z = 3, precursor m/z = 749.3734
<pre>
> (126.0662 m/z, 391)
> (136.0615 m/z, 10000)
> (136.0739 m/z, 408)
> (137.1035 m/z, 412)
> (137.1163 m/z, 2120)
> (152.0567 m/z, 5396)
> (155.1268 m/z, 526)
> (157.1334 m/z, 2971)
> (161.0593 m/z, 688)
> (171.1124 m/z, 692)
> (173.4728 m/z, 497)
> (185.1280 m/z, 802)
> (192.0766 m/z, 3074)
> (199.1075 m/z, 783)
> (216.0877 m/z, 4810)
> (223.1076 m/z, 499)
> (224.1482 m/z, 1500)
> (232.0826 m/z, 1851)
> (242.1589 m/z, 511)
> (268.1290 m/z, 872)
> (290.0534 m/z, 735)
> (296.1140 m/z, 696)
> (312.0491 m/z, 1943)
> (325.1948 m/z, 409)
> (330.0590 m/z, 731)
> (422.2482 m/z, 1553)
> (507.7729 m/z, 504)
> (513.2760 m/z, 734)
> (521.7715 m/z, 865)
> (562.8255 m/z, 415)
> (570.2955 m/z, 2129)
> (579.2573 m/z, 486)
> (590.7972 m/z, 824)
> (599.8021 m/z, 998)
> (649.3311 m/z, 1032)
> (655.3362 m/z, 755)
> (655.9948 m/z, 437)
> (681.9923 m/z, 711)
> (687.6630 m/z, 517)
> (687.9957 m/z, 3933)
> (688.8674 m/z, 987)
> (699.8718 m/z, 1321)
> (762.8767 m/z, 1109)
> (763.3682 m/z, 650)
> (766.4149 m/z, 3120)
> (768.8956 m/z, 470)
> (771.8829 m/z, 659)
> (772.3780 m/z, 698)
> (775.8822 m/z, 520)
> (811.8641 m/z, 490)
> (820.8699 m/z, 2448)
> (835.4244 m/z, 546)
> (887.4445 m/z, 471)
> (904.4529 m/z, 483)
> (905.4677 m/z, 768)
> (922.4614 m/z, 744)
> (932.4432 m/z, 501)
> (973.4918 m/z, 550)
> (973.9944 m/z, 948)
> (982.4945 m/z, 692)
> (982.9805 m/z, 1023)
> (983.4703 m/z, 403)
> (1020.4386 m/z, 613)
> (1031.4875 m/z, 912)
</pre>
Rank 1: ALPTSK[Label:13C(6)15N(2)]PEGSLHSS[Phospho]PVGPSSSK[Label:13C(6)15N(2)]
Assignment confidence: probable, 85%
Alternative assignments: ALPTSK[Label:13C(6)15N(2)]PEGSLHS[Phospho]SPVGPSSSK[Label:13C(6)15N(2)] (unlikely, 10%)
Elemental formula: C80[13C]12H153N22[15N]4O36P
Precursor error: +0.9 ppm
Protein match: Zinc finger CCCH domain-containing protein 4 (ZC3H4, Q9UPT8)
Location: 895-916
Species: Homo sapiens
Residues the ladder does not order: A1-L2, P3-T4, S5-K6, P7-L11, S13-S14, P15-V16, P18-S20
Peaks accounted for, assuming the first: [(137.12, "y1-H2O+"), (155.13, "y1+"), (157.13, "a2+"), (185.13, "b2+"), (224.15, "y2-H2O+"), (242.16, "y2+"), (325.19, "int. TSK[Label:13C(6)15N(2)]"), (422.25, "int. PTSK[Label:13C(6)15N(2)]"), (513.28, "y5+"), (570.30, "y6+"), (579.26, "y11++"), (688.00, "y20+++"), (766.41, "y8+"), (771.88, "y16-H3PO4++"), (772.38, "y16-H3PO4++ M+1"), (811.86, "y16-H2O++"), (820.87, "y16++"), (922.46, "y10-H3PO4+"), (932.44, "y18++"), (982.49, "y20-H3PO4++"), (982.98, "y20-H3PO4++ M+1"), (983.47, "y20-H3PO4++ M+2"), (1020.44, "y10+"), (1031.49, "y20++")]

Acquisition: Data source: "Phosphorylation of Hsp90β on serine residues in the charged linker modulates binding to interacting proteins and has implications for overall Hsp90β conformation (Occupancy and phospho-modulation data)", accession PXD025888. Organism of origin: Homo sapiens. Instrument = Orbitrap Fusion.